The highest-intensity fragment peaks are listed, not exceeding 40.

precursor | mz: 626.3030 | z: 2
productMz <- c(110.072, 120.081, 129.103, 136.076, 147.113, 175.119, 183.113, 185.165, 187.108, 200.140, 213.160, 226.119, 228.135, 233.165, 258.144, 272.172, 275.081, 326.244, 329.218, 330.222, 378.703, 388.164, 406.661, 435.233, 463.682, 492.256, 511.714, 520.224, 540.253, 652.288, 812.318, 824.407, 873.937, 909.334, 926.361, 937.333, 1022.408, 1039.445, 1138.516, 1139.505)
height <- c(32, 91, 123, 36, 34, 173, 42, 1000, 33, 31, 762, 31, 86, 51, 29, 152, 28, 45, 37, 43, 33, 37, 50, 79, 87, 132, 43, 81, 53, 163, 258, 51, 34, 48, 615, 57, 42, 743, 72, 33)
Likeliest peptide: IVINC[Carbamidomethyl]C[Carbamidomethyl]GPYR, very strong, 99%
Formula: C53H86N16O15S2 | Monoisotopic mass: 1250.5900 Da | Error: +1.2 ppm | Cleavages seen: 8 of 9 | Precursor neutral mass: 1250.591 Da | Residues whose order the peaks leave open: P8-Y9
Marked peaks:
136.076	immonium Y
175.119	y1+
185.165	a2+
200.140	internal IN-CO
213.160	b2+
228.135	internal IN
275.081	internal NC[Carbamidomethyl]
326.244	b3+
388.164	internal INC[Carbamidomethyl]
406.661	y6++
435.233	y3+
463.682	y7++
492.256	y4+
511.714	y8-NH3++
520.224	y8++
652.288	y5+
812.318	y6+
909.334	y7-NH3+
926.361	y7+
1039.445	y8+
1138.516	y9+

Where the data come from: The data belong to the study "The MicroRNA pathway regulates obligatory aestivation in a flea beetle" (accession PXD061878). Sample from Psylliodes chrysocephalus. Sample details: material: whole body, adult females (pool of 4). Proteins were subjected to digestion with trypsin. Acquisition: HCD on Q Exactive.